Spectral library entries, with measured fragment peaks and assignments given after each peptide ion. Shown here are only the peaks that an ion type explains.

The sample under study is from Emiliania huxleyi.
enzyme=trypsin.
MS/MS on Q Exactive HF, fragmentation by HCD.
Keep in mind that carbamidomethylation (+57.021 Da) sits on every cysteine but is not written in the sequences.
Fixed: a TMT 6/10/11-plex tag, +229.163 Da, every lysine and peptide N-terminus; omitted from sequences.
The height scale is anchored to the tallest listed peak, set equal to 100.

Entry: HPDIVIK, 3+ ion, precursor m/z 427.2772
290.158 | 100% b3 2+
230.170 | 99% intact tag
367.229 | 72% b1
376.276 | 69% y1
213.087 | 50% internal PD
489.360 | 47% y2
579.309 | 38% b3
339.234 | 25% a1
588.429 | 11% y3
185.165 | 10% internal IV-CO
185.092 | 7% internal PD-CO
184.118 | 6% b1 2+
110.072 | 5% Imm-H
326.171 | 5% internal PDI
692.393 | 5% b4
232.645 | 3% b2 2+
359.250 | 3% y1-NH3
346.700 | 3% b4 2+
213.160 | 2% internal IV
664.398 | 2% a4
701.512 | 2% y4
Confidence: very high

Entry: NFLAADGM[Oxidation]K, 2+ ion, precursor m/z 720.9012
230.171 | 100% intact tag
516.335 | 36% y3-CH4SO
344.213 | 34% b1
688.899 | 30% precursor-CH4SO 2+
376.276 | 28% y1
491.282 | 27% b2
463.287 | 22% a2
604.366 | 20% b3
861.468 | 12% b6
675.403 | 11% b4
316.218 | 11% a1
631.362 | 7% y4-CH4SO
773.436 | 6% y6-CH4SO
576.371 | 6% a3
702.398 | 5% y5-CH4SO
886.521 | 4% y7-CH4SO
120.081 | 4% Imm-F
459.313 | 4% y2-CH4SO
746.441 | 4% b5
1033.588 | 3% y8-CH4SO
580.333 | 3% y3
918.486 | 2% b7
Confidence: very high

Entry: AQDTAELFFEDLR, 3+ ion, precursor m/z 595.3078
120.081 | 100% Imm-F
288.203 | 96% y2
230.171 | 40% intact tag
544.294 | 32% b3
175.119 | 30% y1
845.421 | 27% b6
645.341 | 19% b4
429.266 | 19% b2
627.330 | 17% b4-H2O
301.208 | 16% b1
679.342 | 16% y5
716.378 | 15% b5
314.169 | 13% internal AEL
102.056 | 11% Imm-E
201.087 | 11% internal AE
158.093 | 9% y1-NH3
826.410 | 8% y6
271.177 | 8% y2-NH3
403.230 | 7% y3
532.273 | 7% y4
273.212 | 5% a1
958.506 | 5% b7
392.146 | 4% internal FED
688.383 | 4% a5
817.427 | 4% a6
Confidence: very high

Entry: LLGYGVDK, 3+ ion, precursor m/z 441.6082
230.170 | 100% intact tag
376.276 | 95% y1
136.076 | 50% Imm-Y
513.360 | 43% b3
491.303 | 40% y2
343.254 | 27% b1
456.339 | 16% b2
315.260 | 16% a1
733.445 | 10% b5
648.428 | 8% a4
676.423 | 7% b4
428.343 | 4% a2
359.249 | 3% y1-NH3
647.392 | 3% y4
Confidence: very high